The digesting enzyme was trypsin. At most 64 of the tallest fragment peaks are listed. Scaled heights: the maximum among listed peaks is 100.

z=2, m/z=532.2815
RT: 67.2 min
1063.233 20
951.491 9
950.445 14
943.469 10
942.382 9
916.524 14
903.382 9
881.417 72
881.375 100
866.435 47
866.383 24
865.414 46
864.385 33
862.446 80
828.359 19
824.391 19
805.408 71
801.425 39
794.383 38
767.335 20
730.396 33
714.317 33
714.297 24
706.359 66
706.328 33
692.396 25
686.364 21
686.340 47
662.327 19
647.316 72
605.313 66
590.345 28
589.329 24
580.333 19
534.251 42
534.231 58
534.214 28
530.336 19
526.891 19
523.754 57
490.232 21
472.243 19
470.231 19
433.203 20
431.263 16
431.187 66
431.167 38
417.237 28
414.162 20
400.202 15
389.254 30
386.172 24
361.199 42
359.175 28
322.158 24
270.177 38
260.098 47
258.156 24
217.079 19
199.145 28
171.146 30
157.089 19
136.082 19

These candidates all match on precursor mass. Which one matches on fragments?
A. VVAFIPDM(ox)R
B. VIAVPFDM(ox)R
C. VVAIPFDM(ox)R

A

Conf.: almost certain, 99%
Peak annotations: {"y5": 647.316, "y4": 534.231, "y7": 865.414, "y7-CH4SO": 801.425, "b3": 270.177, "y6": 794.383, "a2": 171.146, "b2": 199.145, "y2-CH4SO": 258.156, "y2": 322.158, "b5": 530.336, "y4-CH4SO": 470.231}